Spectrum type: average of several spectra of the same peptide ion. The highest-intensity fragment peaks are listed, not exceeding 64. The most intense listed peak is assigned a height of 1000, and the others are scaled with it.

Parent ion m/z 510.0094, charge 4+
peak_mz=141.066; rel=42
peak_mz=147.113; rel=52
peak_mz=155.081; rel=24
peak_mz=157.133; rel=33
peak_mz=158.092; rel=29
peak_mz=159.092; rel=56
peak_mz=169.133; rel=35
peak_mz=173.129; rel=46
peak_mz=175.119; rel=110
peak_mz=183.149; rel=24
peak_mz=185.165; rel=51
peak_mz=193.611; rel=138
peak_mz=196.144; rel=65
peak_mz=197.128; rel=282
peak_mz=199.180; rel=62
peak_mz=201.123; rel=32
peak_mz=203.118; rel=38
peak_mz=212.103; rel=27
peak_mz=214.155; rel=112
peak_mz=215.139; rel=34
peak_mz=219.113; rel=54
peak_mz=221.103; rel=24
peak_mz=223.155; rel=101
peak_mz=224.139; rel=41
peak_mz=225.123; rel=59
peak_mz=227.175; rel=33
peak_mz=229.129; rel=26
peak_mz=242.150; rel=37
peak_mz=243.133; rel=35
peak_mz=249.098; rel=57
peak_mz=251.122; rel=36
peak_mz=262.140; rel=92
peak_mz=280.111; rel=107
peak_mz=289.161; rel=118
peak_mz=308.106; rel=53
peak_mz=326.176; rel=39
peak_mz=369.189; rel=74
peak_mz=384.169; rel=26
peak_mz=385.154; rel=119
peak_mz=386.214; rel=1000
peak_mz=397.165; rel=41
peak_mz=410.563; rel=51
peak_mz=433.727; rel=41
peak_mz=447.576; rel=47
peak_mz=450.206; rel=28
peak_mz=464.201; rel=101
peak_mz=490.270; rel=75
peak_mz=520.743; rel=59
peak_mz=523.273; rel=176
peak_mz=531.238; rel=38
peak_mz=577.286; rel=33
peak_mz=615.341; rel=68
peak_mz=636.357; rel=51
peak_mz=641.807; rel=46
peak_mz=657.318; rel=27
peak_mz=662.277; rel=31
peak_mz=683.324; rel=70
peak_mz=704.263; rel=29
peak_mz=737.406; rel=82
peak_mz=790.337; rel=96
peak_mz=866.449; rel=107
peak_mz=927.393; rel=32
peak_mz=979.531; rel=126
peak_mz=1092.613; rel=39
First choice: QLC(cam)FMQHIIETLHPGGR - 99%
Modified residues: carbamidomethylation on C3 | Formula: C89H141N27O24S2 | Share of listed intensity explained: 79% | Bonds covered: 11 of 16 | Protein: Type I restriction enzyme EcoKI methylase subunit (hsdM, P08957) | Organism: Escherichia coli | Order not shown by the fragments: Q1-L2, C3-Q6
Matched peaks: 155.081 internal PG | 158.092 y1-NH3 | 175.119 y1 | 193.611 y4²⁺ | 197.128 internal TL-H2O | 199.180 internal II-CO | 212.103 internal PGG | 214.155 a2 | 215.139 internal TL | 224.139 b2-H2O | 225.123 b2-NH3 | 227.175 internal II | 242.150 b2 | 243.133 internal IE | 262.140 y5²⁺ | 280.111 internal C(cam)F-CO | 289.161 y3 | 308.106 internal C(cam)F | 369.189 y4-NH3 | 384.169 b3-H2O | 385.154 b3-NH3 | 386.214 y4 | 397.165 internal MQH | 410.563 y11³⁺ | 433.727 y8²⁺ | 464.201 b7-H2O²⁺ | 490.270 y9²⁺ | 520.743 b8-H2O²⁺ | 523.273 y5 | 531.238 b4-H2O | 577.286 b9-H2O²⁺ | 615.341 y11²⁺ | 636.357 y6 | 641.807 b10-H2O²⁺ | 662.277 b5-H2O | 737.406 y7 | 790.337 b6-H2O | 866.449 y8 | 927.393 b7-H2O | 979.531 y9 | 1092.613 y10

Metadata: Sample species: Escherichia coli. Fragmentation type: HCD.